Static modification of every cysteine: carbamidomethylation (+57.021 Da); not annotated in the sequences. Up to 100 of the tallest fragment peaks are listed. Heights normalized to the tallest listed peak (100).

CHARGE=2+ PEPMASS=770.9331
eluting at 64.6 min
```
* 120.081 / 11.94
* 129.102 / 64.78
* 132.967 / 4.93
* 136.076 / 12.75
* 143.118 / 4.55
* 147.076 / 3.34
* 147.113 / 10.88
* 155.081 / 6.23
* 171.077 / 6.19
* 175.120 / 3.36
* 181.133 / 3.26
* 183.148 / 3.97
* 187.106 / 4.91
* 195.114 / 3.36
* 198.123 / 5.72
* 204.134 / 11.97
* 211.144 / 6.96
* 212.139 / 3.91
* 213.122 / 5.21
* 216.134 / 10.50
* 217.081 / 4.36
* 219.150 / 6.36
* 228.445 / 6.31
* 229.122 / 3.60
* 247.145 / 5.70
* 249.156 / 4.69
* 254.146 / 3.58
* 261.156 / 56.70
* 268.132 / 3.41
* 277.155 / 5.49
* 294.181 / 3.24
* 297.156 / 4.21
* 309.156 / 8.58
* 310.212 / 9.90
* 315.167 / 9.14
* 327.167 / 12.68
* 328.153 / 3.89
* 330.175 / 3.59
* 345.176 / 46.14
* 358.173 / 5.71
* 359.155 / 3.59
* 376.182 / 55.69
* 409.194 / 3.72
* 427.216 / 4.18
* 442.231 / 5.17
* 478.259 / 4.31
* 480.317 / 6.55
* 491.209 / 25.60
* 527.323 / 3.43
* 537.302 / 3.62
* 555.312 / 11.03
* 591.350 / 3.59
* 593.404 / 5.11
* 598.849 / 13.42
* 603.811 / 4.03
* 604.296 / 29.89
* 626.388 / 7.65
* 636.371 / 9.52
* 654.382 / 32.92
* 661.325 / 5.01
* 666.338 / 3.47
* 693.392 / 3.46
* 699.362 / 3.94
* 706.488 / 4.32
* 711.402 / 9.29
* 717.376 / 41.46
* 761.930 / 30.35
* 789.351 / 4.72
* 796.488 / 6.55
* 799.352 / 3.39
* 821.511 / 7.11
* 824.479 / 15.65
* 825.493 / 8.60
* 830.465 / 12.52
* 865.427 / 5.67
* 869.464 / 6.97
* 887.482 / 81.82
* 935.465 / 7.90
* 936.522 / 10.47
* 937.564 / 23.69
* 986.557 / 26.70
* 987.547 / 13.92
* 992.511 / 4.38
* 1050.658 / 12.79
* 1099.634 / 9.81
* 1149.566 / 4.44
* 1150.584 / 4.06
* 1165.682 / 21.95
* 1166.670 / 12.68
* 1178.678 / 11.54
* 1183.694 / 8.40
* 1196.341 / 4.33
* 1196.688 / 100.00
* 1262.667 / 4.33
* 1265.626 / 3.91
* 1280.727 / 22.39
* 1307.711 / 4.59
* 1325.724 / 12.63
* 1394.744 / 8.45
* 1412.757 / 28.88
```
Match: KSEPLVGIILDN[Deamidated]GGK
Probability: 99%
Bond coverage: 14 of 14
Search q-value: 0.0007
Precursor neutral mass: 1539.852 Da
Order not fixed by the main ion series: none
Fragment assignments: 1196.69 y(12); 887.48 y(9); 129.10 y(1)-H2O; 261.16 y(3); 376.18 y(4); 345.18 b(3); 717.38 y(7); 654.38 b(6); 761.93 parent-H2O²⁺; 604.30 y(6); 1412.76 y(14); 986.56 y(10); 491.21 y(5); 937.56 b(9); 1280.73 b(12); 1165.68 b(11); 824.48 b(8); 598.85 y(12)²⁺; 1050.66 b(10); 327.17 b(3)-H2O; 1325.72 y(13); 830.47 y(8); 204.13 y(2); 1178.68 y(12)-H2O; 555.31 b(5); 147.11 y(1); 216.13 b(2); 310.21 internal PLV; 1099.63 y(11); 636.37 b(6)-H2O; 711.40 b(7); 1394.74 b(14); 626.39 a(6); 869.46 y(9)-H2O; 211.14 internal PL; 480.32 internal PLVGI; 796.49 a(8); 198.12 b(2)-H2O; 358.17 y(4)-H2O; 442.23 b(4); 593.40 internal PLVGII; 187.11 y(2)-NH3; 1307.71 y(13)-H2O; 217.08 internal SE; 427.22 internal SEPL; 183.15 internal PL-CO; 699.36 y(7)-H2O; 328.15 b(3)-NH3; 537.30 b(5)-H2O; 359.16 y(4)-NH3; 693.39 b(7)-H2O

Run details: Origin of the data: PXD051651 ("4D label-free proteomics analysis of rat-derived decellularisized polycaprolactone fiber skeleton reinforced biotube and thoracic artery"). Taxonomy: Rattus norvegicus. Recorded for this sample: material: decellularized polycaprolactone fiber reinforced biotube. Digestion protease: trypsin. Instrument: Orbitrap Fusion (fragmentation by HCD).